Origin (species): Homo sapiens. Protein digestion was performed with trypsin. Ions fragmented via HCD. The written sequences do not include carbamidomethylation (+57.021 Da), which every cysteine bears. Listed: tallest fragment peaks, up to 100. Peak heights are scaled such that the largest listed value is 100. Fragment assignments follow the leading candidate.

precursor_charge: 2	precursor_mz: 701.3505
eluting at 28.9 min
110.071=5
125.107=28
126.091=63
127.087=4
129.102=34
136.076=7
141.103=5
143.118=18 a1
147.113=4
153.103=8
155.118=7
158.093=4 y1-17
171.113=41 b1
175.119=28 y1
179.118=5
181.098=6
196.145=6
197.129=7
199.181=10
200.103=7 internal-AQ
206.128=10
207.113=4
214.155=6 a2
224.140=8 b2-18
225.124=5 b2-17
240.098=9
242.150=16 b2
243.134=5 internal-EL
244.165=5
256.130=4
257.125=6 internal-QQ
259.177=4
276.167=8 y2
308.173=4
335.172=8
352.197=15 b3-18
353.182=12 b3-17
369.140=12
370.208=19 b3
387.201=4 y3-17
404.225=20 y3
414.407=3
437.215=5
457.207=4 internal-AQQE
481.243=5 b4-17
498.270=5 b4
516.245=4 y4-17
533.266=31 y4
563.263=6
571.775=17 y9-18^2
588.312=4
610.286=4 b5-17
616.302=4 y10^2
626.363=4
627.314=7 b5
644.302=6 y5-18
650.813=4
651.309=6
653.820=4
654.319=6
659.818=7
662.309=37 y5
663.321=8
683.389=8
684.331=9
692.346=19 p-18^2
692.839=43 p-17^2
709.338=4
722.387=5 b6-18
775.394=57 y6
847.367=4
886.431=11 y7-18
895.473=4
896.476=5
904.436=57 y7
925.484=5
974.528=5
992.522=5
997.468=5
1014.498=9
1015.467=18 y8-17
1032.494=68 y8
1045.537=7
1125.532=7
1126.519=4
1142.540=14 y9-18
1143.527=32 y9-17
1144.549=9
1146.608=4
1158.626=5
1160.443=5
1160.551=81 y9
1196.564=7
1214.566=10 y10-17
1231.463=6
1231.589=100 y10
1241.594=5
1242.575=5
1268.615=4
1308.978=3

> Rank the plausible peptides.
[Acetyl]-KAQQELEEQTR
Confidence: 99%
Not ruled out: none close

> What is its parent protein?
Moesin (MSN, P26038), residues 360 to 370.

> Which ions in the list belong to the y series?
y1, y2, y3, y4, y5, y6, y7, y8, y9 and y10.